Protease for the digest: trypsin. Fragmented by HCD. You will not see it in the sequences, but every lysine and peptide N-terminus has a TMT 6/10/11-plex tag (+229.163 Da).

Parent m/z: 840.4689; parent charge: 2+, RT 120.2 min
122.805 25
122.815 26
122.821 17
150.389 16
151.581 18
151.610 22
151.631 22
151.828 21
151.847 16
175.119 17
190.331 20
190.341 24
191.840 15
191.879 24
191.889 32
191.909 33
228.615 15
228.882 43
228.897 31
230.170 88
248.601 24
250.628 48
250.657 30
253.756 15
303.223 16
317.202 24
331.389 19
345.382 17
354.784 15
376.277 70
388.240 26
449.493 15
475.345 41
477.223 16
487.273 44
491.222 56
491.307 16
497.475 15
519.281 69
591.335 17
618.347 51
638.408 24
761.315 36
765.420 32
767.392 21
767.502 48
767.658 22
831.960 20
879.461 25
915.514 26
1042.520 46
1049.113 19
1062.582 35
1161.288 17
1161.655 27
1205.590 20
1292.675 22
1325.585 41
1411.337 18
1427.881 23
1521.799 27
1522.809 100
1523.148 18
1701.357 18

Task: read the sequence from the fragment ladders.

The neutral mass of the precursor (m/z 840.4689, 2+) is 1678.923 Da.

In the y series, reading runs from the C-terminus and begins at water plus a proton (19.018):
y1 376.277: +357.259 = K(+229.16)
y2 475.345: +99.068 = V
y3 638.408: +163.063 = Y
y5 915.514: +277.106 = a gap that could be N + Y
y6 1062.582: +147.068 = F
y7 1161.655: +99.073 = V
From the end of the y ladder to the whole peptide (MH+): 518.28 = an unread stretch

With a proton (1.007) as the starting point, the b ladder from the N-terminus reads:
b1 317.202: +316.195 = S with the terminal +229.16
b2 388.240: +71.038 = A
b3 519.281: +131.041 = M
b4 618.347: +99.066 = V
b5 765.420: +147.073 = F
b6 879.461: +114.041 = N
b7 1042.520: +163.059 = Y
b8 1205.590: +163.070 = Y
The gap from the last b ion to the whole peptide (MH+, less water) is 456.33, which corresponds to a gap that could be K(+229.16) + V

The spectrum matches SAMVFNYYVK, whose calculated mass is 1678.916 Da.

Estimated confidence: secure
Labelled peaks:
- 230.170: cleaved tag
- 376.277: y1+
- 519.281: b3+
- 618.347: b4+
- 1042.520: b7+
- 475.345: y2+
- 1062.582: y6+
- 765.420: b5+
- 1161.655: y7+
- 915.514: y5+
- 388.240: b2+
- 879.461: b6+
- 317.202: b1+
- 638.408: y3+
- 831.960: precursor-NH3++
- 1205.590: b8+